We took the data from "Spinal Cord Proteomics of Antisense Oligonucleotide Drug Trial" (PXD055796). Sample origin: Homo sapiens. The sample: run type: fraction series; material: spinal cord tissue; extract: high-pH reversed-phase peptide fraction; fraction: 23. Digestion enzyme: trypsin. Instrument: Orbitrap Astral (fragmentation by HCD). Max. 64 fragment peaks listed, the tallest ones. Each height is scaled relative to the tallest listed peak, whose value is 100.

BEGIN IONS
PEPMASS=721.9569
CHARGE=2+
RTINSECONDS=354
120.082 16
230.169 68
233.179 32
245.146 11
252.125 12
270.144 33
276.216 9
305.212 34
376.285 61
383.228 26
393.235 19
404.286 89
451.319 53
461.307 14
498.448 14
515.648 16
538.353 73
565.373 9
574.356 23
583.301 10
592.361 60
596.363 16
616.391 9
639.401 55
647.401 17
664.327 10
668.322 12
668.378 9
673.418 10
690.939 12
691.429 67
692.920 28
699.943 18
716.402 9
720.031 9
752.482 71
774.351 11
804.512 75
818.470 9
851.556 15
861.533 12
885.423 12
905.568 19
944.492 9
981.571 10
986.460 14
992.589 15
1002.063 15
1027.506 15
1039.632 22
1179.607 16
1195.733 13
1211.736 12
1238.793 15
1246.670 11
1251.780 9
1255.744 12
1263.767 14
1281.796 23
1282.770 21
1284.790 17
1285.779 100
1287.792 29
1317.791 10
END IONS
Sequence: [TMTpro]-VSTVLTSK[TMTpro]
Assignment confidence: very high
Modifications: a TMTpro tag on the N-terminus and a TMTpro tag on K8; Elemental formula: C52[13C]14H117N11[15N]4O19; Calculated monoisotopic mass: 1441.9001 Da; Mass error: -0.6 ppm; Backbone bonds with an ion: 6 of 7
Fragment ions:
  451.319 y1+ +K[TMTpro]
  538.353 y2+ +S
  639.401 y3+ +T
  752.482 y4+ +L
  851.556 y5+ +V
  1039.632 y7+ +ST
  404.286 b1+ +[TMTpro]-V
  592.361 b3+ +ST
  691.429 b4+ +V
  804.512 b5+ +L
  905.568 b6+ +T
  992.589 b7+ +S
  574.356 b3-H2O+
  673.418 b4-H2O+
  376.285 a1+
  305.212 tag ion